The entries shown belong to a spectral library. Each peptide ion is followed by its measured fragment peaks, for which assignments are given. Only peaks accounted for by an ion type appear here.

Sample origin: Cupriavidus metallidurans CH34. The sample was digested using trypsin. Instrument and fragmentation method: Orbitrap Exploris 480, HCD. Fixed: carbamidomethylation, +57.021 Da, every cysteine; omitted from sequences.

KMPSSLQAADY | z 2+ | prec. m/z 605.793
{136.076, 7578} Imm-Y
{143.081, 1209} int. AA
{159.076, 500} int. AD-CO
{182.081, 10000} y1
{185.092, 639} int. PS
{187.071, 1544} int. AD
{200.103, 606} int. QA
{242.149, 807} int. LQ
{254.113, 1108} int. PSS-H2O
{258.108, 1598} int. AAD
{260.142, 1605} b2
{271.141, 811} int. QAA
{272.122, 1047} int. PSS
{279.097, 1437} y2-H2O
{297.108, 6338} y2
{313.669, 568} b6-H2O^2
{385.207, 1772} int. PSSL
{386.704, 423} b7^2
{400.217, 470} int. SLQA
{422.226, 623} b8^2
{513.263, 3650} int. PSSLQ
{531.260, 1155} b5
{584.303, 1671} int. PSSLQA
{644.341, 2120} b6
{754.381, 588} b7-H2O
{755.381, 620} b7-NH3
{772.397, 2510} b7
{825.431, 424} b8-H2O
{826.403, 471} b8-NH3
{843.436, 1549} b8
{914.476, 872} b9
{1029.504, 1742} b10
Confidence in the match: 0.99